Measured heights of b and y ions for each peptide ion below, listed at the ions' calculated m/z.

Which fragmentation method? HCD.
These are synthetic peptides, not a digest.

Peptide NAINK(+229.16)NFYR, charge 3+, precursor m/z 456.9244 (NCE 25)
175.119;12%(y1)  186.087;19%(b2)  299.171;12%(b3)  478.779;12%(y5++)
535.801;100%(y6++)  592.343;100%(y7++)  599.294;19%(y4)  627.861;12%(y8++)

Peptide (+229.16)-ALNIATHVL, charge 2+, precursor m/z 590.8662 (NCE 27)
231.170;4%(y2)  301.207;1%(b1)  368.229;12%(y3)  469.277;6%(y4)
475.785;100%(b7++)  525.319;88%(b8++)  528.334;4%(b3)  540.314;2%(y5)
641.418;5%(b4)  712.456;12%(b5)  813.503;30%(b6)  950.562;3%(b7)

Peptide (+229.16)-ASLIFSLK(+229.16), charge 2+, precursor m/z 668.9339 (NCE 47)
301.207;48%(b1)  376.276;46%(y1)  388.239;100%(b2)  489.360;14%(y2)
501.323;83%(b3)  576.392;22%(y3)  614.407;39%(b4)  723.460;17%(y4)
761.476;13%(b5)  836.544;5%(y5)  848.508;7%(b6)  949.628;1%(y6)
1036.660;2%(y7)

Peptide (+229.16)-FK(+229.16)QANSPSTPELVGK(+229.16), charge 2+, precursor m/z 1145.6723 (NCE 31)
376.276;40%(y1)  433.297;100%(y2)  532.366;43%(y3)  645.450;32%(y4)
710.403;18%(b9++)  734.497;23%(b2)  823.451;33%(b11++)  862.555;19%(b3)
871.545;76%(y6)  879.993;42%(b12++)  929.527;21%(b13++)  933.592;26%(b4)
957.557;31%(y14++)  958.038;21%(b14++)  972.593;15%(y7)  1047.635;38%(b5)
1059.625;17%(y8)  1134.667;37%(b6)  1156.677;61%(y9)  1243.710;20%(y10)
1419.800;20%(b9)

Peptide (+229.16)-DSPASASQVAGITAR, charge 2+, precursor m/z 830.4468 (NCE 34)
175.119;39%(y1)  246.156;8%(y2)  345.197;100%(b1)  347.204;11%(y3)
432.229;72%(b2)  460.288;2%(y4)  517.309;12%(y5)  529.282;3%(b3)
588.346;13%(y6)  600.319;16%(b4)  614.836;2%(y13++)  658.352;2%(y14++)
687.351;14%(b5)  758.388;16%(b6)  845.420;9%(b7)  902.505;13%(y9)
973.479;20%(b8)  1060.575;13%(y11)  1072.547;8%(b9)  1131.612;5%(y12)
1143.584;7%(b10)  1200.606;9%(b11)  1228.664;34%(y13)  1313.690;4%(b12)
1315.696;30%(y14)  1414.738;2%(b13)

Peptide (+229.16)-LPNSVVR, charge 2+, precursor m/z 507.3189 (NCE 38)
175.119;81%(y1)  274.187;5%(y2)  336.195;3%(y6++)  343.254;83%(b1)
373.256;3%(y3)  440.307;2%(b2)  460.288;24%(y4)  554.350;15%(b3)
574.331;4%(y5)  641.382;44%(b4)  671.383;100%(y6)  740.450;36%(b5)
839.519;14%(b6)

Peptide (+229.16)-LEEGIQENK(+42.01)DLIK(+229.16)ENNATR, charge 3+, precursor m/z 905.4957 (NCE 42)
175.119;51%(y1)  276.167;12%(y2)  343.254;58%(b1)  347.204;13%(y3)
461.247;15%(y4)  472.297;59%(b2)  531.299;5%(y7++)  575.290;37%(y5)
587.841;4%(y8++)  601.339;53%(b3)  644.383;32%(y9++)  656.851;4%(b9++)
658.361;100%(b4)  701.896;4%(y10++)  704.332;18%(y6)  771.445;42%(b5)
786.949;2%(y11++)  843.970;3%(y12++)  899.504;28%(b6)  908.492;2%(y13++)
1028.546;13%(b7)  1061.590;15%(y7)  1127.620;2%(b15++)  1142.589;10%(b8)
1174.674;8%(y8)  1270.684;4%(b18++)  1287.758;10%(y9)  1402.785;6%(y10)
1427.722;10%(b10)

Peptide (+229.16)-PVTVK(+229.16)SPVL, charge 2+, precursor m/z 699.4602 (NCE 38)
132.102;1%(y1)  231.170;10%(y2)  327.223;4%(b1)  328.223;9%(y3)
415.255;4%(y4)  426.291;43%(b2)  492.336;53%(b5++)  527.339;44%(b3)
535.852;95%(b6++)  536.352;29%(y8++)  584.379;9%(b7++)  626.407;30%(b4)
633.913;100%(b8++)  772.513;36%(y5)  871.581;21%(y6)  972.629;24%(y7)
983.665;6%(b5)  1070.697;8%(b6)  1071.698;8%(y8)

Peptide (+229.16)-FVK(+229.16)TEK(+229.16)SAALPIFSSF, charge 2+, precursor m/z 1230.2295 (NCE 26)
377.239;1%(b1)  487.219;2%(y4)  697.356;34%(y6)  789.995;7%(b8++)
810.440;6%(y7)  825.513;19%(b9++)  833.565;3%(b3)  882.055;100%(b10++)
930.582;5%(b11++)  934.613;2%(b4)  987.124;42%(b12++)  1060.658;33%(b13++)
1063.655;4%(b5)  1104.174;23%(b14++)  1147.690;18%(b15++)  1396.804;3%(y11)
1420.913;3%(b6)  1578.982;2%(b8)  1650.019;4%(b9)  1763.103;11%(b10)

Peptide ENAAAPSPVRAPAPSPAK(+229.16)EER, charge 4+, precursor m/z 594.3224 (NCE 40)
175.119;50%(y1)  244.093;20%(b2)  304.162;31%(y2)  315.130;15%(b3)
386.167;3%(b4)  479.780;13%(y6++)  571.822;39%(y8++)  578.667;19%(y14+++)
607.341;5%(y9++)  607.678;7%(y15+++)  640.028;100%(y16+++)  655.867;23%(y10++)
663.707;39%(y17+++)  687.387;21%(y18+++)  691.385;15%(y11++)  711.066;7%(y19+++)
867.497;12%(y14++)  911.013;8%(y15++)  958.552;9%(y6)  959.539;18%(y16++)
1045.584;4%(y7)  1142.637;8%(y8)  1310.727;6%(y10)

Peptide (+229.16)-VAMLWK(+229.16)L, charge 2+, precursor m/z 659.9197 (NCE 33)
329.239;75%(b1)  400.276;29%(b2)  489.360;40%(y2)  531.316;64%(b3)
594.372;100%(b6++)  644.400;69%(b4)  675.439;59%(y3)  788.523;43%(y4)
830.480;22%(b5)  919.564;38%(y5)  990.601;90%(y6)

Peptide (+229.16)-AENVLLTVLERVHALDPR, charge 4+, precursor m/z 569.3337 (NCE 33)
175.119;6%(y1)  272.172;100%(y2)  301.207;1%(b1)  430.250;2%(b2)
469.269;1%(y12+++)  544.293;22%(b3)  546.799;2%(y9++)  568.672;2%(b13+++)
571.320;1%(y5)  592.351;2%(b14+++)  603.341;6%(y10++)  643.361;40%(b4)
652.875;4%(y11++)  668.388;13%(b16+++)  703.399;12%(y12++)  734.440;2%(b11++)
756.445;19%(b5)  759.941;11%(y13++)  783.974;4%(b12++)  816.483;3%(y14++)
869.529;2%(b6)  970.577;1%(b7)

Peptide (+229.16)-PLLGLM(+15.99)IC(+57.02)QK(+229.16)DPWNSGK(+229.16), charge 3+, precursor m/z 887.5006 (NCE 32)
327.223;2%(b1)  376.276;31%(y1)  433.297;14%(y2)  440.307;32%(b2)
520.329;19%(y3)  553.391;26%(b3)  610.413;19%(b4)  634.372;18%(y4)
695.398;3%(y8++)  723.497;15%(b5)  759.427;4%(y9++)  814.985;2%(b10++)
820.451;7%(y5)  839.443;5%(y10++)  870.532;4%(b6)  872.499;16%(b11++)
895.985;4%(y11++)  917.504;100%(y6)  983.616;1%(b7)  1014.065;2%(b13++)
1032.531;10%(y7)  1054.555;3%(y14++)  1143.113;2%(b16++)  1143.647;3%(b8)
1389.789;3%(y8)  1517.848;2%(y9)  1677.878;2%(y10)

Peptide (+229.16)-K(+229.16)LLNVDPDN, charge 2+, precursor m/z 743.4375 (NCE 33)
248.088;2%(y2)  345.140;16%(y3)  460.167;4%(y4)  464.323;8%(b4++)
513.857;7%(b5++)  571.371;100%(b6++)  587.428;3%(b1)  619.897;2%(b7++)
677.411;20%(b8++)  700.512;2%(b2)  813.596;2%(b3)  927.639;3%(b4)
1026.708;3%(b5)  1141.734;14%(b6)